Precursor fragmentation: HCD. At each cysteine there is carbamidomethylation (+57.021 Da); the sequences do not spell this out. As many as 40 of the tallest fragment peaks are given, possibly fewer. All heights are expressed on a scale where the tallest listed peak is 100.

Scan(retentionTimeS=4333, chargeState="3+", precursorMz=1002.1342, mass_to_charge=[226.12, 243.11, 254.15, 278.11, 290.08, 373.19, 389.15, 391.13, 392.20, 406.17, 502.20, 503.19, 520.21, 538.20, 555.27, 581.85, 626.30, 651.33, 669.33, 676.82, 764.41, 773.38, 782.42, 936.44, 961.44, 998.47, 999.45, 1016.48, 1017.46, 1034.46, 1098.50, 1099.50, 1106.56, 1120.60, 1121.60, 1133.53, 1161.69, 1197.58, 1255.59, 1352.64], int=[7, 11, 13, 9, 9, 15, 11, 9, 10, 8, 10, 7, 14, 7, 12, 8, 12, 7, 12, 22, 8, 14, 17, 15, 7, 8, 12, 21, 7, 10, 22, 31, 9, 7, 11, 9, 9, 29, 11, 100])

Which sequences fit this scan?
QNYNPQTGIFTCEVPGVYYFAYHVH
Certainty: confident
Alternative assignments: none found

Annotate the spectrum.
y3 at 392.20 | y4 at 555.27 | y5 at 626.30 | y6 at 773.38 | y7 at 936.44 | y8 at 1099.50 | y10 at 1255.59 | y11 at 1352.64 | y11++ at 676.82 | b2 at 243.11 | b3 at 406.17 | b4 at 520.21 | b9 at 1016.48 | b3-NH3 at 389.15 | b4-H2O at 502.20 | b4-NH3 at 503.19 | b9-H2O at 998.47 | b9-NH3 at 999.45 | PQ internal at 226.12 | VPG internal at 254.15 | NY internal at 278.11 | CE internal at 290.08 | TCE internal at 391.13 | FTCE internal at 538.20

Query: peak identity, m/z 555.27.
m/z 555.27, ion y4, the last 4 residues (YHVH), charge 1+.

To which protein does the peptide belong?
Collagen alpha-1(VIII) chain (COL8A1, P27658), residues 644 to 668.

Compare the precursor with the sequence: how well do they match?
The deviation from the calculated m/z of 1002.1289 is +5.2 ppm.